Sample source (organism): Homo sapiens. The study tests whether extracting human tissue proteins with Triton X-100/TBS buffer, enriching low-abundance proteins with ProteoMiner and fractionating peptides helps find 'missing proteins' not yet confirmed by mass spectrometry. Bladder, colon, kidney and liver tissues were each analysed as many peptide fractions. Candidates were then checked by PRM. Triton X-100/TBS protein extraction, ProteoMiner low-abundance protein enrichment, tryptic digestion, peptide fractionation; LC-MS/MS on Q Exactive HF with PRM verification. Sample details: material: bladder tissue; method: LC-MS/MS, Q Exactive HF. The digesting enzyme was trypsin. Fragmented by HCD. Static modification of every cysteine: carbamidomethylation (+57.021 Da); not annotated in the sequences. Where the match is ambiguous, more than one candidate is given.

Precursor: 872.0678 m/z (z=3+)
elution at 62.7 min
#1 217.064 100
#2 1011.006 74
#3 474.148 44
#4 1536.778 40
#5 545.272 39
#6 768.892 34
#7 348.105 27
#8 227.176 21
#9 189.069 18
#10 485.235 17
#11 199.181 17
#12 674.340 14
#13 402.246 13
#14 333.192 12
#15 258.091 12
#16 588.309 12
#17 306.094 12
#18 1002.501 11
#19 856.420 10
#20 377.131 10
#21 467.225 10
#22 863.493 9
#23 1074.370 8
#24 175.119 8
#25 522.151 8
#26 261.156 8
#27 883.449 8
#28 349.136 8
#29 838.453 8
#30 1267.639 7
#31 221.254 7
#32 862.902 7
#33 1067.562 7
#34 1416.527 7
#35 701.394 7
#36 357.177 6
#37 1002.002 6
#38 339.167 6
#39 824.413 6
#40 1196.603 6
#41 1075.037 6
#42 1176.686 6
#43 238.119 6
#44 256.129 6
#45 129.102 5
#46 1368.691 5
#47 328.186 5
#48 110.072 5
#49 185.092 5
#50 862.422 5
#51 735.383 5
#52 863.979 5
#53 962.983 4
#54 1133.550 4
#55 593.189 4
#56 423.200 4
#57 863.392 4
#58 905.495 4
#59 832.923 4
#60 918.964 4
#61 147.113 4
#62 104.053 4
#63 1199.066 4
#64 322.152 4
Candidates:
- [Carbamyl]-MMCGAPSATQPATAETQHIADQVR (near certain, 99%)
PTMs: carbamylation on the N-terminus
Molecular formula: C105H172N34O38S3
Theoretical neutral mass: 2613.1734 Da
Intensity explained: 40%
Bonds covered: 16 of 23
From protein: Cystatin-B (CSTB, P04080)
Protein positions: 1-24
Stretches of unproven order: M1-M2, G4-A5, P6-S7, P11-A12, T16-Q17, A20-D21, Q22-V23
Peak identities: y1 +R at 175.119; y3 +QV at 402.246; y5 +AD at 588.309; y6 +I at 701.394; y7 +H at 838.453; y9 +TQ at 1067.562; y10 +E at 1196.603; y11 +A at 1267.639; y12 +T at 1368.691; y14 +PA at 1536.778; y14++ at 768.892; y15++ +Q at 832.923; y16++ +T at 883.449; y17++ +A at 918.964; y19++ +PS at 1011.006; y21++ +GA at 1075.037; b2 +[Carbamyl]-MM at 306.094; y15-NH3++ at 824.413; y19-H2O++ at 1002.002; y19-NH3++ at 1002.501; internal-APS-H2O at 238.119; internal-APS at 256.129; internal-PSAT at 357.177; internal-PSATQ at 485.235; imm. M at 104.053; imm. H at 110.072